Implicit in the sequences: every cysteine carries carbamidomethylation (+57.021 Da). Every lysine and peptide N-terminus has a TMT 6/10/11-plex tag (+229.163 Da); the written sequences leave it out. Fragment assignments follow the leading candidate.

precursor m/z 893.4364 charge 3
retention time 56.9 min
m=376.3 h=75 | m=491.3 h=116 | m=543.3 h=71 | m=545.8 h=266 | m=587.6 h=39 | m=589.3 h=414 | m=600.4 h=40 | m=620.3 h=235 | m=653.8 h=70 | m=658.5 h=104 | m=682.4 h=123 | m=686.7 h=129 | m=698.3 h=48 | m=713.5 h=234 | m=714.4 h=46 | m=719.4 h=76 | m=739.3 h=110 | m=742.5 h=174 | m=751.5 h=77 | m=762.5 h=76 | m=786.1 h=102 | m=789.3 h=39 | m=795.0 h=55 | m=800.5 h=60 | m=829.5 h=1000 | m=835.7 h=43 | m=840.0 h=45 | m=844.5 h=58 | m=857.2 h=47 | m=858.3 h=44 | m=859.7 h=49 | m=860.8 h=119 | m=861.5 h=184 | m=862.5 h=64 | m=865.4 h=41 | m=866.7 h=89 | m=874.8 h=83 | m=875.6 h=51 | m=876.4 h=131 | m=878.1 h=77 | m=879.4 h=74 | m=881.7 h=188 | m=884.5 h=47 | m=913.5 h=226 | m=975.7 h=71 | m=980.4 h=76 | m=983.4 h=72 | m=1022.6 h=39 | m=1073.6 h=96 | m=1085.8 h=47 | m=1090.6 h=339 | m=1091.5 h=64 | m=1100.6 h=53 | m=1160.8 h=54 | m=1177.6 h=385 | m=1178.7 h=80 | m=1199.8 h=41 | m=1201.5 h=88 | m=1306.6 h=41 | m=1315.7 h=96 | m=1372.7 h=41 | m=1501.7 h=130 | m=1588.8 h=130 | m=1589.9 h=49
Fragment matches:
m/z 376.3: y1
m/z 491.3: y2
m/z 620.3: y3
m/z 719.4: y4
m/z 1090.6: y7
m/z 545.8: y7(2+)
m/z 1177.6: y8
m/z 589.3: y8(2+)
m/z 1306.6: y9
m/z 653.8: y9(2+)
m/z 682.4: y10(2+)
m/z 739.3: y11(2+)
m/z 983.4: y15(2+)
m/z 543.3: b3
m/z 600.4: b4
m/z 713.5: b5
m/z 800.5: b6
m/z 913.5: b7
m/z 1073.6: b8
m/z 1201.5: b9
m/z 1315.7: b10
m/z 658.5: b10(2+)
m/z 1372.7: b11
m/z 686.7: b11(2+)
m/z 1501.7: b12
m/z 751.5: b12(2+)
m/z 1588.8: b13
m/z 980.4: b16(2+)
m/z 861.5: y5-H2O
m/z 742.5: b12-H2O(2+)
m/z 786.1: b13-H2O(2+)
m/z 714.4: b5 M+1
m/z 1091.5: y7 M+1
m/z 1178.7: y8 M+1
m/z 1589.9: b13 M+1
Best hit: QGQGLSLCQNGESPNCVEDK [confident, 99%]
Chemical formula: C103[13C]8H182N30[15N]2O40S2 | Theoretical neutral mass: 2677.2842 Da | Precursor error: +1.2 ppm | Explained intensity: 62% | Cleavages seen: 15 of 19 | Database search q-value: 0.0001 | Protein match: Transcription factor IIIA (GTF3A, Q92664) | Location: 335-354 | Measured neutral mass: 2677.287 Da | Residues the ladder does not order: Q1-Q3, P14-C16

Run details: The sample under study is from Homo sapiens. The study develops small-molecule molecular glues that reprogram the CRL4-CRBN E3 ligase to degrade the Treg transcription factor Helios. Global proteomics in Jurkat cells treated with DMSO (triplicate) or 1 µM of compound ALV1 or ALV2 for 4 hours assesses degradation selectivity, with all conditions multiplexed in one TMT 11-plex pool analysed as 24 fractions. Sample details: run type: fraction series; strain: Jurkat; material: cells; health: T-cell acute lymphoblastic leukemia cell line; time: 4 hours; tmt channels: vehicle (DMSO) x3, ALV1 1 µM, ALV2 1 µM; fraction: 3. Enzyme used for proteolysis: trypsin. Measured on Orbitrap Fusion Lumos (CID). The fragment scans are low resolution (about ±0.5 m/z).